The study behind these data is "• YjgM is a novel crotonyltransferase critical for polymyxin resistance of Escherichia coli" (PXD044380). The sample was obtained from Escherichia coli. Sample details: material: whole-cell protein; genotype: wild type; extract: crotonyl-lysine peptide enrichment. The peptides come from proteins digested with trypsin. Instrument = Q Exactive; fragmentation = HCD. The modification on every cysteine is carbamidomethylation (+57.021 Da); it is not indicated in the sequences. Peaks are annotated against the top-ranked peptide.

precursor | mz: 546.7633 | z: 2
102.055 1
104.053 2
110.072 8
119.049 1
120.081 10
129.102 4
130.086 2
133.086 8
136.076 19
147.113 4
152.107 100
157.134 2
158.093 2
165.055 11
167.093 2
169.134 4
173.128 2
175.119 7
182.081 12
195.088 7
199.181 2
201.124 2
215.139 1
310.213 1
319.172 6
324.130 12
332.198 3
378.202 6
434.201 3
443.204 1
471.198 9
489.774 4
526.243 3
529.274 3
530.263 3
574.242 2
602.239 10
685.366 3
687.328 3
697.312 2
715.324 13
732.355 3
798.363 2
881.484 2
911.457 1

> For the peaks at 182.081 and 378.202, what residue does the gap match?
It works out to 196.121, which fits lysine (K) with crotonylation (residue mass 196.121).

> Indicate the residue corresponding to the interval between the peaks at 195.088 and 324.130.
The interval measures 129.042 and matches glutamate (E), residue mass 129.043.

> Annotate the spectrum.
y1+: 182.08
y2+: 378.20
b2+: 195.09
b3+: 324.13
b4+: 471.20
b5+: 602.24
b6+: 715.32
b6-H2O+: 697.31
a2+: 167.09
a4+: 443.20
a5+: 574.24
a6+: 687.33
Imm-E: 102.06
Imm-M: 104.05
Imm-H: 110.07
Imm-F: 120.08
Imm-Y: 136.08

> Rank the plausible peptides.
GHEFMLK[Crotonyl]Y (confidence 0.90)

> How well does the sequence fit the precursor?
m/z calculated: 546.7628. Resulting error: +1.0 ppm.